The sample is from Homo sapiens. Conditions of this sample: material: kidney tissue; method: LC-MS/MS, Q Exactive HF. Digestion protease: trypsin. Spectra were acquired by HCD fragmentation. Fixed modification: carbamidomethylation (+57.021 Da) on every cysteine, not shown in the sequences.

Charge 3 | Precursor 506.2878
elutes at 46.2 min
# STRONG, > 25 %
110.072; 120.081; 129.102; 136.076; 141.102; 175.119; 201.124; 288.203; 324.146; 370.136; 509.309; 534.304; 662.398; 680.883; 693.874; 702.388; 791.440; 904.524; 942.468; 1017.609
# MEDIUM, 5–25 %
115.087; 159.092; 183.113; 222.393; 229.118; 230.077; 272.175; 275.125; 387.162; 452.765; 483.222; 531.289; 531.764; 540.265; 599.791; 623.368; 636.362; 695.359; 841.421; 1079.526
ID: IDNR(+0.98)LLEKPYVR
Reliability: 85%
Next best: IDN(+0.98)RLLEKPYVR (prob. 10%)
Monoisotopic mass: 1515.8409 Da | Precursor error: +0.4 ppm | Source protein: Protein PRRC2C (PRRC2C, Q9Y520) | Protein positions: 1313-1324 | Protein's organism: Homo sapiens
Annotation for the leading candidate: y4+ at 534.304; y6+ at 791.440; y7+ at 904.524; y8+ at 1017.609; y11-NH3++ at 693.874; y1+ at 175.119; imm Y at 136.076; y5+ at 662.398; y8++ at 509.309; y11++ at 702.388; a2+ at 201.124; b2+ at 229.118; y7++ at 452.765; DN internal at 230.077; DNR(+0.98) internal at 387.162; y10-NH3++ at 636.362; b4-NH3+ at 483.222